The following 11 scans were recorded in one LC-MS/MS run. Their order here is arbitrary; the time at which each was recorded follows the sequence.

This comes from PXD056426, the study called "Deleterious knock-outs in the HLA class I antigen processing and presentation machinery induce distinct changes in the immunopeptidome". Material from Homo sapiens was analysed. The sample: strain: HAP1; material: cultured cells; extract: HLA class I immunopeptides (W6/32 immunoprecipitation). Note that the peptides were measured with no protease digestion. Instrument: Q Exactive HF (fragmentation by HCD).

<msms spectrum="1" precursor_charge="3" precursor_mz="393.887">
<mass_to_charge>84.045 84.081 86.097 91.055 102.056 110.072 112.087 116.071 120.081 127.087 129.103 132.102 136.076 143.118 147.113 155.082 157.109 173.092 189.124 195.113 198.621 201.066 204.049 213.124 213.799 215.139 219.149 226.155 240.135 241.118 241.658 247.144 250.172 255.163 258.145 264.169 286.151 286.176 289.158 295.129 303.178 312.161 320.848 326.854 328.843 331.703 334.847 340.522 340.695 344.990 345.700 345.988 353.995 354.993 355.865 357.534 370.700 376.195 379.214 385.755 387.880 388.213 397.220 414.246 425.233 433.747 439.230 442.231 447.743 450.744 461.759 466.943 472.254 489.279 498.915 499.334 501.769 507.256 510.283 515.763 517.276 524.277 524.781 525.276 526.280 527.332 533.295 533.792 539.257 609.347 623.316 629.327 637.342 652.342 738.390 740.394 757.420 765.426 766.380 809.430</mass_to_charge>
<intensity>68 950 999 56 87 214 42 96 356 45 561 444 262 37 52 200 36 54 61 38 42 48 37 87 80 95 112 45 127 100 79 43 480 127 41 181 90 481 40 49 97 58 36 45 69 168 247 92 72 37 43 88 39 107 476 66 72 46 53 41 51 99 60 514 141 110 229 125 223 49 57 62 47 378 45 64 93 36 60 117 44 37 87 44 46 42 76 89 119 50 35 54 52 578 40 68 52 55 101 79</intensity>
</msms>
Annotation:
132.10  y1 +L
189.12  y2 +G
286.18  y3 +P
340.70  y6^2 +TRH
809.43  y7 +E
461.76  y8^2 +I
526.28  y9^2 +E
258.15  b2 +KE
757.42  b6
379.21  b6^2
447.74  b7^2 +H
524.78  b9^2 +PG
517.28  y9-H2O^2
240.14  b2-H2O
241.12  b2-NH3
740.39  b6-NH3
370.70  b6-NH3^2
439.23  b7-NH3^2
387.88  parent-H2O^3
388.21  parent-NH3^3
84.05  immonium E-H2O
84.08  immonium K-NH3
86.10  immonium L/I
102.06  immonium E
110.07  immonium H
112.09  immonium R-NH3
Match: KEIETRHPGL (prob. 0.98)
Eluted at 31.9 min

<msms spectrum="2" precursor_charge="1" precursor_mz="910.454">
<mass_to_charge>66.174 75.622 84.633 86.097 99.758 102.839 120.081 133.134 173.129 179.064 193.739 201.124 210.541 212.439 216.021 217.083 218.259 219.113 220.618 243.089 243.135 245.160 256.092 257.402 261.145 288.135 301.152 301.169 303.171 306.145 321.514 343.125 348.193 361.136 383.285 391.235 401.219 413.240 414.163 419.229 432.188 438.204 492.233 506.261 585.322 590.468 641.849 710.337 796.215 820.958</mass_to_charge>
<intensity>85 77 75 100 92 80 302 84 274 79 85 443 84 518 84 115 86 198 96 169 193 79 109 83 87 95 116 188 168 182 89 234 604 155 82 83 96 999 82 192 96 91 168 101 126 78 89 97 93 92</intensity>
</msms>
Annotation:
261.15  y2 +EL
492.23  y5 +SGS
710.34  y7 +FA
201.12  b2 +SI
348.19  b3 +F
419.23  b4 +A
506.26  b5 +S
243.14  y2-H2O
401.22  b4-H2O
173.13  a2
391.24  a4
288.14  internal FAS-H2O
306.15  internal FAS
361.14  internal SGSE
86.10  immonium L/I
120.08  immonium F
Match: SIFASGSEL (prob. 0.99)
Eluted at 91.3 min

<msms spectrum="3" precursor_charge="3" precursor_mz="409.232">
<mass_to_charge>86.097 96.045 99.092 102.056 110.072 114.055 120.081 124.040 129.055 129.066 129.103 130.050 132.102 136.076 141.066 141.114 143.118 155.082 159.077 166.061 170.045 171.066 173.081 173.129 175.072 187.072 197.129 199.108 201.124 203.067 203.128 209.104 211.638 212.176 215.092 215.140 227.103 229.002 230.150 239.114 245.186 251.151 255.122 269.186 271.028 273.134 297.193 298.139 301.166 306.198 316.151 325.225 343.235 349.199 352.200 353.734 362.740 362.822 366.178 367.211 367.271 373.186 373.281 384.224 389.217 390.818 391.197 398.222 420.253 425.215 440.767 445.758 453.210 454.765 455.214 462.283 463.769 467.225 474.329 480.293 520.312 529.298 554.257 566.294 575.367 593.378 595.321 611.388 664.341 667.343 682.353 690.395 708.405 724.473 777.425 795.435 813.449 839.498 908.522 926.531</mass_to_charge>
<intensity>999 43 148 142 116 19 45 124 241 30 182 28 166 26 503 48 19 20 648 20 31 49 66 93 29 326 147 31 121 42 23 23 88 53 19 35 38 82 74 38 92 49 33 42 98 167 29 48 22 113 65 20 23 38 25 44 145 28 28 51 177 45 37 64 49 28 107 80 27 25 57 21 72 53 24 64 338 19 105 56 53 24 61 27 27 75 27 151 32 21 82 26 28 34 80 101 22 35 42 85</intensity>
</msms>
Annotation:
132.10  y1 +L
245.19  y2 +L
373.28  y3 +K
474.33  y4 +T
611.39  y5 +H
306.20  y5^2
724.47  y6 +I
362.74  y6^2
839.50  y7 +D
420.25  y7^2
926.53  y8 +S
463.77  y8^2
520.31  y9^2 +I
187.07  b2 +GE
593.38  y5-H2O
297.19  y5-H2O^2
353.73  y6-H2O^2
908.52  y8-H2O
454.77  y8-H2O^2
159.08  a2
173.13  internal IS-CO
175.07  internal SD-CO
201.12  internal IS
203.07  internal SD
230.15  internal TK
239.11  internal HT
251.15  internal IH
298.14  internal ISD-H2O
316.15  internal ISD
325.23  internal TKL-H2O
343.24  internal TKL
349.20  internal HTK-H2O
352.20  internal IHT
366.18  internal DIH
367.21  internal HTK
453.21  internal SDIH
467.23  internal DIHT
480.29  internal IHTK
86.10  immonium L/I
102.06  immonium E
110.07  immonium H
Match: GEISDIHTKLL (prob. 0.99)
Eluted at 73.3 min

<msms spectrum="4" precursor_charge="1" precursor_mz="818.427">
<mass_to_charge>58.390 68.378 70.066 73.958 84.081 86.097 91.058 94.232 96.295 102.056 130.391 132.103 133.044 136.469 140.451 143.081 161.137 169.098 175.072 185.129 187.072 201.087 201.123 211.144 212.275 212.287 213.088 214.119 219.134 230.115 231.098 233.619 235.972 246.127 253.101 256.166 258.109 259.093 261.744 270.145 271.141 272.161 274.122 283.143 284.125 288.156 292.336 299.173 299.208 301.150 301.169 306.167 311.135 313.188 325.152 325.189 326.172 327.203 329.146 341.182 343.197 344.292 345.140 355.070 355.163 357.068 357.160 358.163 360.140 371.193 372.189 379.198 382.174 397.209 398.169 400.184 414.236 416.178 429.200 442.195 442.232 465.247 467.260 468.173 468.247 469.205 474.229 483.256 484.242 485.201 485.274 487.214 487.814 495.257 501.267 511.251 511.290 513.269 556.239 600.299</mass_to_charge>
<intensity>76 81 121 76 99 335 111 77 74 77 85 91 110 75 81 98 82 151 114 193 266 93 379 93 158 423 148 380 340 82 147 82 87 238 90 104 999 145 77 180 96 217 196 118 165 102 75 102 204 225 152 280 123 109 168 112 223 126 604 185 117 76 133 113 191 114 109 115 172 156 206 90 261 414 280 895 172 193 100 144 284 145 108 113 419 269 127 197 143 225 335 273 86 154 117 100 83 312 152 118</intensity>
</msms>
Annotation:
132.10  y1 +L
219.13  y2 +S
306.17  y3 +S
187.07  b2 +GE
258.11  b3 +A
329.15  b4 +A
400.18  b5 +A
513.27  b6 +L
600.30  b7 +S
201.12  y2-H2O
288.16  y3-H2O
311.14  b4-H2O
382.17  b5-H2O
495.26  b6-H2O
230.12  a3
301.15  a4
372.19  a5
485.27  a6
214.12  internal AAA
256.17  internal AAL
272.16  internal ALS
327.20  internal AAAL
343.20  internal AALS
86.10  immonium L/I
102.06  immonium E
Match: GEAAALSSL (prob. 0.98)
Eluted at 78.1 min

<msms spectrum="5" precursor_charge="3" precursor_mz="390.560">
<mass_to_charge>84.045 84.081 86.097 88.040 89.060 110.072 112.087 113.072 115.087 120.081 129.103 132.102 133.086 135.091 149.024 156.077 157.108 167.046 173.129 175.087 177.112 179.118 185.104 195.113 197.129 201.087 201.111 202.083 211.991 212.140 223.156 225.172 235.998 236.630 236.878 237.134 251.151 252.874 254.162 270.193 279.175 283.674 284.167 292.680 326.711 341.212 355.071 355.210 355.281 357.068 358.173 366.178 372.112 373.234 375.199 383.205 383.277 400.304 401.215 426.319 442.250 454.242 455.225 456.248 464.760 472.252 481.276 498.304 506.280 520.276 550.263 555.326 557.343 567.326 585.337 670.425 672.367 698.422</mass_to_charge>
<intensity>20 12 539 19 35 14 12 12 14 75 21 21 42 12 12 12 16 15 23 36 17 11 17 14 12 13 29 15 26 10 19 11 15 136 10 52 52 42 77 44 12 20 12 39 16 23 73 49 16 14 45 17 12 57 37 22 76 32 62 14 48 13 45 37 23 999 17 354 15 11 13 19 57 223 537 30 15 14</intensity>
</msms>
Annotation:
375.20  y3 +REA
472.25  y4 +P
236.63  y4^2
672.37  y6 +SL
270.19  b2 +RL
383.28  b3 +L
498.30  b4 +D
585.34  b5 +S
698.42  b6 +L
201.09  y2-H2O
358.17  y3-NH3
454.24  y4-H2O
455.23  y4-NH3
481.28  b4-NH3
567.33  b5-H2O
284.17  b5-H2O^2
355.28  a3
557.34  a5
670.43  a6
254.16  internal PR
383.21  internal PRE
84.05  immonium E-H2O
86.10  immonium L/I
88.04  immonium D
112.09  immonium R-NH3
Match: RLLDSLPREA (prob. 0.99)
Eluted at 67.0 min

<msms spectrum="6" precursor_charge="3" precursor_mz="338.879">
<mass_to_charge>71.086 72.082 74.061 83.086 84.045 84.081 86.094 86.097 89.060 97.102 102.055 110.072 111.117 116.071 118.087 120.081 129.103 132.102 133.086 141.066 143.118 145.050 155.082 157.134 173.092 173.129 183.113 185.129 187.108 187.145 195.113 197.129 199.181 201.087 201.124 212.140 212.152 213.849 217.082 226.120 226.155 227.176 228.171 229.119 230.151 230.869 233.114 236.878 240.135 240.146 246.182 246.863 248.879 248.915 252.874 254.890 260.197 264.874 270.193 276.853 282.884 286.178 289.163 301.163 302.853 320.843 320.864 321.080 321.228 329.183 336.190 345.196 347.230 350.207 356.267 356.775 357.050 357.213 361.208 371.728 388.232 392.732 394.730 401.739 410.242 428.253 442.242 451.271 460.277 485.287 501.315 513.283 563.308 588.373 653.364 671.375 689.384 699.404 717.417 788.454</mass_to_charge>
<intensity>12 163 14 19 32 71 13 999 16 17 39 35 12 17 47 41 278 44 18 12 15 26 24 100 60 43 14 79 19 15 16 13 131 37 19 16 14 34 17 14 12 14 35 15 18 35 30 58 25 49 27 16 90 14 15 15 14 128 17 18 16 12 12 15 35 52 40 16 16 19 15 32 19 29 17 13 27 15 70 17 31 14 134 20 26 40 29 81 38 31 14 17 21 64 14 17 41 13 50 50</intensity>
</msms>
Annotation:
118.09  y1 +V
233.11  y2 +D
361.21  y3 +K
460.28  y4 +V
588.37  y5 +K
717.42  y6 +E
788.45  y7 +A
394.73  y7^2
451.27  y8^2 +I
227.18  b2 +II
286.18  y5-NH3^2
699.40  y6-H2O
350.21  y6-H2O^2
199.18  a2
157.13  internal IA-CO
173.09  internal AE-CO
185.13  internal IA
201.09  internal AE
228.17  internal KV
329.18  internal AEK
356.27  internal KVK
357.21  internal EKV
428.25  internal AEKV
72.08  immonium V
84.05  immonium E-H2O
84.08  immonium K-NH3
86.10  immonium L/I
102.06  immonium E
Match: IIAEKVKDV (prob. 0.99)
Eluted at 45.5 min

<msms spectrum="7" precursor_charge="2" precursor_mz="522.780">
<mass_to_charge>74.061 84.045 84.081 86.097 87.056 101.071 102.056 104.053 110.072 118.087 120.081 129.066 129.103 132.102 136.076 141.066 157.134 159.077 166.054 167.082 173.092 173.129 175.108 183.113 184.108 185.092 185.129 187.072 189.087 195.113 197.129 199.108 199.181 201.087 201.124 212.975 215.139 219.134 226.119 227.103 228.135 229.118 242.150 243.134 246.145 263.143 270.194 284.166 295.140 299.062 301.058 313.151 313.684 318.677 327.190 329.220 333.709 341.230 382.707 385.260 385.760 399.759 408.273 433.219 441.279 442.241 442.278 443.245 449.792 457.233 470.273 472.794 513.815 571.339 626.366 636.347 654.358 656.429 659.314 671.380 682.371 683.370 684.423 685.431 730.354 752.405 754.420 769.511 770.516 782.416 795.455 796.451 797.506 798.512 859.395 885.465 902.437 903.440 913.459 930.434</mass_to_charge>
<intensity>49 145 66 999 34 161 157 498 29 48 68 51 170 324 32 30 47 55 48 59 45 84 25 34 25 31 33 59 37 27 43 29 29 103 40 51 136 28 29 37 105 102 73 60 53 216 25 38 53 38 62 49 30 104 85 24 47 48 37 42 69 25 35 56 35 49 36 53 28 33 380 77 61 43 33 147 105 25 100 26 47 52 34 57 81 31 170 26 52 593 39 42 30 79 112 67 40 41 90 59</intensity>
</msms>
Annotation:
132.10  y1 +L
263.14  y2 +M
270.19  b2 +RL
341.23  b3 +A
470.27  b4 +E
284.17  b5^2 +P
654.36  b6 +S
782.42  b7 +Q
913.46  b8 +M
457.23  b8^2
636.35  b6-H2O
318.68  b6-H2O^2
382.71  b7-H2O^2
442.28  a4
626.37  a6
754.42  a7
885.47  a8
157.13  internal LA-CO
167.08  internal PS-H2O
173.09  internal AE-CO
185.09  internal PS
185.13  internal LA
199.11  internal EP-CO
201.09  internal AE
227.10  internal EP
295.14  internal PSQ-H2O
313.15  internal PSQ
84.05  immonium E-H2O
86.10  immonium L/I
101.07  immonium Q
102.06  immonium E
104.05  immonium M
Match: RLAEPSQML (prob. 0.99)
Eluted at 70.3 min

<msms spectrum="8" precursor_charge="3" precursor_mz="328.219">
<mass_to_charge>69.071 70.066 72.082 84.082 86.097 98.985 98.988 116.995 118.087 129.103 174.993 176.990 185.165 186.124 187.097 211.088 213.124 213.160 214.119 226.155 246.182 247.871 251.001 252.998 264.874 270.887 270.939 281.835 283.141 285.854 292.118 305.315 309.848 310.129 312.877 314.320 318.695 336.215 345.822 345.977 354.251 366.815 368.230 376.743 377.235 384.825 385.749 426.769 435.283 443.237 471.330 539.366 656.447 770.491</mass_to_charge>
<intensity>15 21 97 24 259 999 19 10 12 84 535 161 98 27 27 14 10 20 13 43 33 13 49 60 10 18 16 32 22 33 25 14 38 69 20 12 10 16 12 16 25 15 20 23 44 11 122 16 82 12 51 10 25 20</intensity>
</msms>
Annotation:
118.09  y1 +V
246.18  y2 +K
471.33  y4 +PK
656.45  y6 +GK
770.49  y7 +N
385.75  y7^2
435.28  y8^2 +V
213.16  b2 +IV
377.24  y7-NH3^2
426.77  y8-NH3^2
185.17  a2
354.25  internal KPK
70.07  immonium P
72.08  immonium V
84.08  immonium K-NH3
86.10  immonium L/I
Match: IVNGKPKKV (prob. 0.99)
Eluted at 14.4 min

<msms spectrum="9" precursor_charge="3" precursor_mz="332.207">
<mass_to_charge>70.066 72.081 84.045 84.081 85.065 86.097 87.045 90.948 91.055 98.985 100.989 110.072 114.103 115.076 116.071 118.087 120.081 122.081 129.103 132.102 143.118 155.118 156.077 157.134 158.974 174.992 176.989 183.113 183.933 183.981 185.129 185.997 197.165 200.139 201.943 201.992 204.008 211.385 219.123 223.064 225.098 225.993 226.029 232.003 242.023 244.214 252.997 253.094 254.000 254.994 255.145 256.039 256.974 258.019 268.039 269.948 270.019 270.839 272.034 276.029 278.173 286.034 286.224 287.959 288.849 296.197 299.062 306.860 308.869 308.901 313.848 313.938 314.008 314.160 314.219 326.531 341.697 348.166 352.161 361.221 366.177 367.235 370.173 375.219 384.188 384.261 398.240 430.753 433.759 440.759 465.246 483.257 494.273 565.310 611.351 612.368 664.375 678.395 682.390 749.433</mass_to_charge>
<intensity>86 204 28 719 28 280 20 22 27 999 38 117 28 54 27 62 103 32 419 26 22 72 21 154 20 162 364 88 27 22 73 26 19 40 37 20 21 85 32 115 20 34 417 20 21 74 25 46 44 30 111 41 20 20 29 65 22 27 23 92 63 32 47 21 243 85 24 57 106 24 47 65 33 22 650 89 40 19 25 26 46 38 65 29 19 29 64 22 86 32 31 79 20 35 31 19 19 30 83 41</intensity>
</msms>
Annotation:
118.09  y1 +V
255.15  y2 +H
370.17  y3 +D
483.26  y4 +L
611.35  y5 +K
682.39  y6 +A
341.70  y6^2
398.24  y7^2 +L
433.76  y8^2 +A
200.14  b2 +KA
384.26  b4 +LA
352.16  y3-H2O
465.25  y4-H2O
664.38  y6-H2O
183.11  b2-NH3
296.20  b3-NH3
367.24  b4-NH3
430.75  b8-NH3^2
326.53  parent-NH3^3
72.08  immonium V
84.08  immonium K-NH3
86.10  immonium L/I
110.07  immonium H
Match: KALAKLDHV (prob. 0.99)
Eluted at 35.3 min

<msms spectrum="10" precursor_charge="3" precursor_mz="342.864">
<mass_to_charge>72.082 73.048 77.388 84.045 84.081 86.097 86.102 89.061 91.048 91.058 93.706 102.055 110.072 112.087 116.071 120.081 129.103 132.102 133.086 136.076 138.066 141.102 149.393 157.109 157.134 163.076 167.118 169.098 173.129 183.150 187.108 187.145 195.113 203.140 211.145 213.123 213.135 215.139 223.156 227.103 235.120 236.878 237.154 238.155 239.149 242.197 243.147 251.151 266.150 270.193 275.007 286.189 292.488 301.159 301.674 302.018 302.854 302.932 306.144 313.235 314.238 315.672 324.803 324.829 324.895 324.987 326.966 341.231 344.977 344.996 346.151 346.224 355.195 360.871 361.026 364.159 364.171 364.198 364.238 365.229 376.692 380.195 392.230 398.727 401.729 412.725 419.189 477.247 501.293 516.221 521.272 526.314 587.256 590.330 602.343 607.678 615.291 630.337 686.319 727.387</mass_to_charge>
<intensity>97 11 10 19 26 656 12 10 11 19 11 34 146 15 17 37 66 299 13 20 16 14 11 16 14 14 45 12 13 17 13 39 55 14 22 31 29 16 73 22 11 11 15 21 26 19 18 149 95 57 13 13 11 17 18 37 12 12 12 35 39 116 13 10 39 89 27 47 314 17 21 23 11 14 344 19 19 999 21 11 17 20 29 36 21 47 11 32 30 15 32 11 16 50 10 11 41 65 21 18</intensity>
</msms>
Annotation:
132.10  y1 +L
203.14  y2 +A
251.15  b2 +HL
364.24  b3 +L
501.29  b4 +H
630.34  b5 +E
315.67  b5^2
727.39  b6 +P
364.20  b6^2
412.73  b7^2 +P
346.22  b3-H2O
355.20  b6-H2O^2
223.16  a2
602.34  a5
141.10  internal PA-CO
167.12  internal PP-CO
169.10  internal PA
195.11  internal PP
227.10  internal EP
266.15  internal PPA
380.20  internal LHE
477.25  internal LHEP
84.05  immonium E-H2O
86.10  immonium L/I
102.06  immonium E
110.07  immonium H
Match: HLLHEPPAL (prob. 0.99)
Eluted at 64.4 min

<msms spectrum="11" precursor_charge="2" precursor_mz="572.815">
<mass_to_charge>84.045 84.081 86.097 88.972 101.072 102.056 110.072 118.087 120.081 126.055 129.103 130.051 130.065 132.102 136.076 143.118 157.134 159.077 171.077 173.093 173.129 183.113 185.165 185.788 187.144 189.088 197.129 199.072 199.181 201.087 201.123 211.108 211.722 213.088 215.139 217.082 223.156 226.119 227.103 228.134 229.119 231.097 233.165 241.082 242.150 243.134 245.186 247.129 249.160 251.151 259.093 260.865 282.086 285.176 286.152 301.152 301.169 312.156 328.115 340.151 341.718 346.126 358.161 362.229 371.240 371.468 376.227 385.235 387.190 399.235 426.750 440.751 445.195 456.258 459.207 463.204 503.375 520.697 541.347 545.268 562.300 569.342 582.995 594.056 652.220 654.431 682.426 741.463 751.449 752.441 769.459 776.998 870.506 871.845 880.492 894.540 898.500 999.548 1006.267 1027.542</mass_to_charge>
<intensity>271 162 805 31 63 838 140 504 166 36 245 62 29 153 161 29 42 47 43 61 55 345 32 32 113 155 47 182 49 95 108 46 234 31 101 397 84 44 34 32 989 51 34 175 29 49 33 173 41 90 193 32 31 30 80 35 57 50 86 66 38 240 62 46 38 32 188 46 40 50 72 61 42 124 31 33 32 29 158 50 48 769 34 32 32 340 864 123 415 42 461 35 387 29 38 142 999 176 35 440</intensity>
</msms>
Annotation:
118.09  y1 +V
247.13  y2 +E
463.20  y4 +SE
286.15  b2 +RE
399.24  b3 +I
456.26  b4 +G
569.34  b5 +L
285.18  b5^2
682.43  b6 +L
341.72  b6^2
769.46  b7 +S
385.24  b7^2
898.50  b8 +E
1027.54  b9 +E
229.12  y2-H2O
358.16  y3-H2O
445.20  y4-H2O
751.45  b7-H2O
752.44  b7-NH3
376.23  b7-H2O^2
880.49  b8-H2O
440.75  b8-H2O^2
371.24  a3
541.35  a5
654.43  a6
741.46  a7
870.51  a8
999.55  a9
173.13  internal LS-CO
183.11  internal LS-H2O
189.09  internal SE-CO
199.07  internal SE-H2O
201.12  internal LS
215.14  internal EI-CO
217.08  internal SE
231.10  internal EE-CO
241.08  internal EE-H2O
243.13  internal EI
259.09  internal EE
328.12  internal SEE-H2O
346.13  internal SEE
459.21  internal LSEE
84.05  immonium E-H2O
86.10  immonium L/I
102.06  immonium E
Match: REIGLLSEEV (prob. 0.99)
Eluted at 84.7 min